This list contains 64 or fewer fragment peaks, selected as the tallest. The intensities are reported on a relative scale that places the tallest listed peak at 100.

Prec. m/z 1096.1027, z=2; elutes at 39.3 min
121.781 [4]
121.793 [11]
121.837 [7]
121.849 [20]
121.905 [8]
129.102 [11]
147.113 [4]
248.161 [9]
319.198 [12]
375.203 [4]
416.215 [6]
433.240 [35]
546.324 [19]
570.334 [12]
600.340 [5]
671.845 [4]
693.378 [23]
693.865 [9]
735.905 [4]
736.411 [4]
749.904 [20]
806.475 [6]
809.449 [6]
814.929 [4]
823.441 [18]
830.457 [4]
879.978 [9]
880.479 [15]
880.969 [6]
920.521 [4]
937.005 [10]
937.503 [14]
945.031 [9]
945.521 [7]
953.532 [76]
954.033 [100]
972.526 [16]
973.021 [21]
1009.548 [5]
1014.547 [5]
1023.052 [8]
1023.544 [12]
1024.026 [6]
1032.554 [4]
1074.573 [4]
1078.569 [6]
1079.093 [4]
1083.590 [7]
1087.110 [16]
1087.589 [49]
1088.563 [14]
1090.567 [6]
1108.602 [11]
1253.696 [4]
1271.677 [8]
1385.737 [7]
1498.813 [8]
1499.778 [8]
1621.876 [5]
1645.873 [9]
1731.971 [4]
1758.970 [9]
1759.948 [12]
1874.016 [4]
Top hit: LGDKRPAAEAVYNLFINATK
Estimated probability: 0.99
Other candidates: none close
Theoretical neutral mass: 2190.1797 Da
Bonds covered: 14 of 19
Source protein: Tetratricopeptide TPR_2 repeat protein (Amuc_0544, B2UP12)
Protein's organism: Akkermansia muciniphila
Precursor neutral mass: 2190.191 Da
Identified fragments:
129.102: y1-H2O
147.113: y1
248.161: y2
319.198: y3
375.203: int NLF
416.215: y4-NH3
433.240: y4
546.324: y5
570.334: b5
749.904: b14++
806.475: y7
809.449: b8
814.929: b15-NH3++
823.441: b15++
879.978: b16++
880.479: y16-H2O++
880.969: y16-NH3++
920.521: y8
937.005: b17++
937.503: b17++ 13C
945.031: y17-NH3++
953.532: y17++
954.033: y17++ 13C
972.526: b18++
973.021: b18++ 13C
1009.548: b10
1014.547: b19-NH3++
1023.052: b19++
1083.590: y9
1087.110: precursor-H2O++
1087.589: precursor-NH3++
1108.602: b11
1253.696: y11
1271.677: b12
1385.737: b13
1498.813: b14
1621.876: y15
1645.873: b15
1758.970: b16
1759.948: y16-H2O

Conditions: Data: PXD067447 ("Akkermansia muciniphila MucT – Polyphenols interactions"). Organism of origin: Akkermansia muciniphila ATCC BAA-835. Sample details: strain: MucT (ATCC BAA-835); material: cells; medium: basal medium; treatment: vehicle control; time: 12 h. The protein sample was treated with trypsin for digestion. Acquisition: HCD on Orbitrap Exploris 480.